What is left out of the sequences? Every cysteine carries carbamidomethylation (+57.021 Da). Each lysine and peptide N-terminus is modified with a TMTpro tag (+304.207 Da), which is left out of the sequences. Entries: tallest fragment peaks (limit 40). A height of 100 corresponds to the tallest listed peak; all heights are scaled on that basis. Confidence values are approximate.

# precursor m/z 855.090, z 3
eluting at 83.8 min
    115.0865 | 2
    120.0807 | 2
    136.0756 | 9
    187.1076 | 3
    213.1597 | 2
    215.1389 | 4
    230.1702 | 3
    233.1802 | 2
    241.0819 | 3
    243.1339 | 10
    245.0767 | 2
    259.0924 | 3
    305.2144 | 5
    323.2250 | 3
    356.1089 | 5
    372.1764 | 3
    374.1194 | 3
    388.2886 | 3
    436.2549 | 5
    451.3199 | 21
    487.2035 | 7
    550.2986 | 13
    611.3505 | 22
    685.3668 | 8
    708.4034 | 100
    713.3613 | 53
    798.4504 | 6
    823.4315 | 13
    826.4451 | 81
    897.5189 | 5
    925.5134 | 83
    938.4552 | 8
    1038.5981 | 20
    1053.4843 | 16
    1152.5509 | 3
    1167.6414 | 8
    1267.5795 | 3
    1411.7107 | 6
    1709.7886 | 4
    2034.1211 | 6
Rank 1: MNYLVLEEDVDDDPCK
Confidence in the match: 0.99
PTMs: only the fixed ones
Molecular formula: C98[13C]14H177N21[15N]4O38S2
Monoisotopic mass: 2562.2479 Da
Cleavages seen: 15 of 15
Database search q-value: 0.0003
From protein: Kalirin (Kalrn, P97924)
Species: Rattus norvegicus
Residues the ladder does not order: none
Interpreted peaks: y1 (451.3199), y2 (611.3505), y3 (708.4034), y4 (823.4315), y5 (938.4552), y6 (1053.4843), y7 (1152.5509), y8 (1267.5795), b1 (436.2549), b2 (550.2986), b3 (713.3613), b4 (826.4451), b5 (925.5134), b6 (1038.5981), b7 (1167.6414), b9 (1411.7107), a3 (685.3668), a4 (798.4504), a5 (897.5189), internal-LV (213.1597), internal-LE-28 (215.1389), internal-EE-18 (241.0819), internal-LE (243.1339), internal-ED (245.0767), internal-EE (259.0924), internal-EED-18 (356.1089), internal-LEE (372.1764), internal-EED (374.1194), internal-LEED (487.2035), Y immonium (136.0756), intact tag (305.2144)

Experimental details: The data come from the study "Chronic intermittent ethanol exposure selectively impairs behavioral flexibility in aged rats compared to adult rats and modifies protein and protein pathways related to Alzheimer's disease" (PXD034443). This sample is of Rattus norvegicus origin. Sample conditions: material: hippocampus; time: aged (70 weeks old at start); tmt mix: ethanol gavage and water gavage rats; fraction: 18. enzyme=trypsin. Acquisition instrument: Q Exactive HF.